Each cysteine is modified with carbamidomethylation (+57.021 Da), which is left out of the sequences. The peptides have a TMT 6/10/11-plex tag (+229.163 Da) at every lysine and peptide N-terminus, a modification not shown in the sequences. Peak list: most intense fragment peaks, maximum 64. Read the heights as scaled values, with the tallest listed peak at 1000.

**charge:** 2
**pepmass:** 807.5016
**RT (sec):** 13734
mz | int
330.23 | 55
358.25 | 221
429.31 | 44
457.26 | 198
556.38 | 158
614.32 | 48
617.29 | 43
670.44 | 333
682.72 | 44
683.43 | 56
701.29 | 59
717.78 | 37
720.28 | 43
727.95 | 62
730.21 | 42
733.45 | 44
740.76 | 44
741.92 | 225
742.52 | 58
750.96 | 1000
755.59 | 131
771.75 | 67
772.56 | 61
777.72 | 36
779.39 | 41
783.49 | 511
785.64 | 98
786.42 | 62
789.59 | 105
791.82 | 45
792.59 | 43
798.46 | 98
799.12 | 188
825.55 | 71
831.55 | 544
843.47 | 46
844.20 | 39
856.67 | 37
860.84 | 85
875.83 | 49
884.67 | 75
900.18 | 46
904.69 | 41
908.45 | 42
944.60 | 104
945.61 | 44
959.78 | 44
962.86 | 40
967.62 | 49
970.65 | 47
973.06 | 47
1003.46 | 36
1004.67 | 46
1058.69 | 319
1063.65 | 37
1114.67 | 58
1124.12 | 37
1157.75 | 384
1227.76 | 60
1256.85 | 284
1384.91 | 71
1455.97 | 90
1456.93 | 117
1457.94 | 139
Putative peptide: QVVNIPSFIVRL, probability 0.99
Modified residues: only the fixed ones; Chemical formula: C73[13C]4H129N18[15N]O18; Monoisotopic mass: 1612.9868 Da; Explained intensity: 51%; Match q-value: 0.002; Precursor neutral mass: 1612.989 Da; Specificity: one end was not made by the enzyme; Residues the ladder does not order: P6-S7, V10-R11
Assigned peaks:
831.55	y7
783.49	b5
1157.75	y10
670.44	b4
1058.69	y9
1256.85	y11
741.92	b11 2+
358.25	b1
457.26	b2
556.38	b3
755.59	a5
944.60	y8
798.46	p-H2O 2+
1227.76	b9
1114.67	b8
330.23	a1
967.62	b7
429.31	a2
945.61	y8 isotope

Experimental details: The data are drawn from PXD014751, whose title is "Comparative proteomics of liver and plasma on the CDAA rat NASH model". The sample under study is from Rattus norvegicus. Sample details: strain: Han Wistar (RjHan:WI); time: 12 weeks on diet; diet: CDAA and CSAA animals mixed in one TMT plex. The digesting enzyme was trypsin. Acquisition details: instrument Orbitrap Fusion Lumos, fragmentation CID. The fragment scans are low resolution (about ±0.5 m/z).